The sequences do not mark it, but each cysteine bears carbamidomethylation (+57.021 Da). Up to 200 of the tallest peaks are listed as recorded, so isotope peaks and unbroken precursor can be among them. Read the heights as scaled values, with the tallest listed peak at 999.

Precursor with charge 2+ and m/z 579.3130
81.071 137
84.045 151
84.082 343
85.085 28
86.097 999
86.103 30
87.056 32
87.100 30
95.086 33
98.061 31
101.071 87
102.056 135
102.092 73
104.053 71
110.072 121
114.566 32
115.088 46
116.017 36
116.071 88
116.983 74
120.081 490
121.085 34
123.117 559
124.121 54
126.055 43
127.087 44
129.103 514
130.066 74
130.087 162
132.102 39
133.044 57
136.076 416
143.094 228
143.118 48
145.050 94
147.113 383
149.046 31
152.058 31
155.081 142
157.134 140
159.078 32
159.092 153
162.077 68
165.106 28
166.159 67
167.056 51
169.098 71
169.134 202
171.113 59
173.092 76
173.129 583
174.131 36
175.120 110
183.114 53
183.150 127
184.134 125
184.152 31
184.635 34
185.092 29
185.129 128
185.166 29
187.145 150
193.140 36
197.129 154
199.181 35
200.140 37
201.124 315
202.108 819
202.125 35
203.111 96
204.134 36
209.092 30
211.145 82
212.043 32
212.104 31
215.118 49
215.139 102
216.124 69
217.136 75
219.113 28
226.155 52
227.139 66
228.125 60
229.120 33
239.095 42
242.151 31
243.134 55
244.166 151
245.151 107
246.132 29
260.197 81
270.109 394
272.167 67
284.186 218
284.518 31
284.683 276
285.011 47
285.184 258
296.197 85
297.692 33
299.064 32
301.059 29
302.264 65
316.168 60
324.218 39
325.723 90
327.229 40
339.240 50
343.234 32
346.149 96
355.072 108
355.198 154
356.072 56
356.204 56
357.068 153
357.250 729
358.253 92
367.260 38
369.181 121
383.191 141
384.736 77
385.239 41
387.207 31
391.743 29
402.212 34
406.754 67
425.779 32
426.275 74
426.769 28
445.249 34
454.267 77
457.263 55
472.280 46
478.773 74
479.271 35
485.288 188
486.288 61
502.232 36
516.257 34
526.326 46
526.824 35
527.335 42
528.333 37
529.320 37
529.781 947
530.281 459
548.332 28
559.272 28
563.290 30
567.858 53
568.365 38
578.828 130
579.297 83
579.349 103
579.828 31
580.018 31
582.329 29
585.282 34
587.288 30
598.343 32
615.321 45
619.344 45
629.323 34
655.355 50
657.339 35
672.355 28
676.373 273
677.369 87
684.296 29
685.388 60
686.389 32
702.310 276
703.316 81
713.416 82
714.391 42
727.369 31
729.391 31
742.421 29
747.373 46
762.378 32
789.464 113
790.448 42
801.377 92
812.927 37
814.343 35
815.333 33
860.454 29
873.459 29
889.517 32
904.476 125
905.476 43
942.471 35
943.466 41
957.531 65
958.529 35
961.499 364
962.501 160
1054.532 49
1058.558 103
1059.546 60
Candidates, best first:
1. VPGDIGFDPLK	0.99
Modifications: none; Chemical formula: C54H84N12O16; Theoretical neutral mass: 1156.6128 Da; Precursor error: -1.2 ppm; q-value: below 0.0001; From protein: Light harvesting complex protein (LHCP33, D8LKC5); Protein positions: 154-164
Labelled peaks: 84.082 = immonium K-NH3 | 85.085 = immonium K-NH3 13C | 86.097 = immonium L/I | 87.100 = immonium L/I 13C | 120.081 = immonium F | 121.085 = immonium F 13C | 129.103 = y1-H2O | 130.087 = y1-NH3 | 147.113 = y1 | 169.134 = a2 | 197.129 = b2 | 226.155 = a3 | 260.197 = y2 | 270.109 = int(PGD) | 339.240 = y3-H2O | 357.250 = y3 | 358.253 = y3 13C | 369.181 = b4 | 383.191 = int(PGDI) | 454.267 = y4-H2O | 472.280 = y4 | 529.781 = y10++ | 530.281 = y10++ 13C | 587.288 = int(PGDIGF) | 619.344 = y5 | 676.373 = y6 | 789.464 = y7 | 801.377 = b8 | 904.476 = y8 | 905.476 = y8 13C | 961.499 = y9 | 962.501 = y9 13C | 1058.558 = y10

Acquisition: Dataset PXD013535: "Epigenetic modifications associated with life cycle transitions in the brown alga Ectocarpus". Sample from Ectocarpus siliculosus. Sample conditions: strain: Ec32; material: histones from isolated nuclei; extract: acid-extracted histones, SDS-PAGE gel band, protease digest. Proteolysis: trypsin. Setup: Q Exactive HF-X, HCD.